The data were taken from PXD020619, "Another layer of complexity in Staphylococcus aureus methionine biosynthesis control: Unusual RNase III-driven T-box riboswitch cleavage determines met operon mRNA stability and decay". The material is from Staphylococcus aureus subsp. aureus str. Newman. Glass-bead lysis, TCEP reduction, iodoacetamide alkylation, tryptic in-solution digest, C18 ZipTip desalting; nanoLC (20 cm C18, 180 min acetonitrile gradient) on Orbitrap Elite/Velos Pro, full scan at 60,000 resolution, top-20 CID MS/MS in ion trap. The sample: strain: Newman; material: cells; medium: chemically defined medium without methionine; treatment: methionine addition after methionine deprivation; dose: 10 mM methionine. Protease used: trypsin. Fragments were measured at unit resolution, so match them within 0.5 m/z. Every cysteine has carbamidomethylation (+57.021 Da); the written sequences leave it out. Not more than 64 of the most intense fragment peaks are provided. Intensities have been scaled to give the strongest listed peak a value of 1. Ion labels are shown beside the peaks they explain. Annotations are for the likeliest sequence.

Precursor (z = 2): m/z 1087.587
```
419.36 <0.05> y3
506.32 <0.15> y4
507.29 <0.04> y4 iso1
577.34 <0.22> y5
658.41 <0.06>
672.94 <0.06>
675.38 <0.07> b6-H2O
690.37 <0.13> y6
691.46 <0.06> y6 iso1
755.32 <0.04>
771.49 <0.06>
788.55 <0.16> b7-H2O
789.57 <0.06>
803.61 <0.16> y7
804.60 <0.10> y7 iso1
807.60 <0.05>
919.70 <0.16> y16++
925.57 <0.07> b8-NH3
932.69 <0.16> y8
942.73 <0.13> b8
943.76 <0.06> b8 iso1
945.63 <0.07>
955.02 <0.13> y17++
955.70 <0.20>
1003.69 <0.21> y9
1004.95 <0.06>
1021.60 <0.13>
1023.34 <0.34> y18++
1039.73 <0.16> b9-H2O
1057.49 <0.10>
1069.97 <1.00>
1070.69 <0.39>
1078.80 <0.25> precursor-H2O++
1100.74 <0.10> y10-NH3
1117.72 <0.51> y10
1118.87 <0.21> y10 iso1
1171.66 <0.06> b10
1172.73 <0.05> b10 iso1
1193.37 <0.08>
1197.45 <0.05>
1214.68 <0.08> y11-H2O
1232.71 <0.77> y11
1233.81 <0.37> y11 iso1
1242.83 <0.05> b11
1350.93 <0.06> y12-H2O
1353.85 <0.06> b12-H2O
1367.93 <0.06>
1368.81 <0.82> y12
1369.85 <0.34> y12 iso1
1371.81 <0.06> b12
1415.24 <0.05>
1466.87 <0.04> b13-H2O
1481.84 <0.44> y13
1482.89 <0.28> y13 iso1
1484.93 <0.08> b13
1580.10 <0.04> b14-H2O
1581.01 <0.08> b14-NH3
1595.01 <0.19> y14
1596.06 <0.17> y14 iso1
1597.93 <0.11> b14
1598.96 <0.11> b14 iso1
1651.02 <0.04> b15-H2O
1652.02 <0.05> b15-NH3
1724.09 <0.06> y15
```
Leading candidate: EK[+8.0142]ANELLK[+8.0142]DNAELIASFSR[+10.0083] - confident, 99%
PTMs: a heavy SILAC label on K2, a heavy SILAC label on K8 and a heavy SILAC label on R19; Chemical formula: C75[13C]18H154N18[15N]8O32; Monoisotopic mass: 2173.1589 Da; Explained intensity: 76%; Cleavages seen: 16 of 18; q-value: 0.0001; Taxon: Staphylococcus aureus; Residues the ladder does not order: F17-R19